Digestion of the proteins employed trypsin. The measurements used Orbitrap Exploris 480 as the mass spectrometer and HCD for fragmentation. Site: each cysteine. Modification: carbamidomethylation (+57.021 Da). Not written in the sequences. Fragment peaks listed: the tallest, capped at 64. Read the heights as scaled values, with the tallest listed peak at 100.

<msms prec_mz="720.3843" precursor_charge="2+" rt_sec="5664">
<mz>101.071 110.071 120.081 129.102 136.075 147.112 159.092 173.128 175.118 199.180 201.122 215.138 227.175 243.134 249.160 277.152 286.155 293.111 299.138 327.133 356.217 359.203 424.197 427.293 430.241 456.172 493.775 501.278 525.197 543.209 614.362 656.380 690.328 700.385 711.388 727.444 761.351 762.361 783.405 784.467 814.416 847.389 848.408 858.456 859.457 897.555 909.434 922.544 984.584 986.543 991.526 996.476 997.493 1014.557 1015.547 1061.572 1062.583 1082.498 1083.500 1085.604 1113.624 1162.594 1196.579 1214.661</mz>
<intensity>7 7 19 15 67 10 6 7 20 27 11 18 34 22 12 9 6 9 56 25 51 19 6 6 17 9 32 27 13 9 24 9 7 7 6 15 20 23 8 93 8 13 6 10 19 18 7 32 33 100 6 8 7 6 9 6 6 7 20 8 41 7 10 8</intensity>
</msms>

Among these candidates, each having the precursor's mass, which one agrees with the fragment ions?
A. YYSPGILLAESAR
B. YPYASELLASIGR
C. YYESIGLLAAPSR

Selected: C, YYESIGLLAAPSR. Totals of matched b and y ions: 3 for A, 1 for B and 13 for C.

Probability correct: 0.99
Peak identities: {"136.08": "imm(Y)", "173.13": "int(SI-CO)", "175.12": "y1", "199.18": "int(LL-CO)", "201.12": "int(SI)", "227.18": "int(LL)", "293.11": "int(YE)", "299.14": "a2", "327.13": "b2", "359.20": "y3", "430.24": "y4", "456.17": "b3", "501.28": "y5", "525.20": "b4-H2O", "543.21": "b4", "614.36": "y6", "727.44": "y7", "784.47": "y8", "897.56": "y9", "984.58": "y10", "1113.62": "y11"}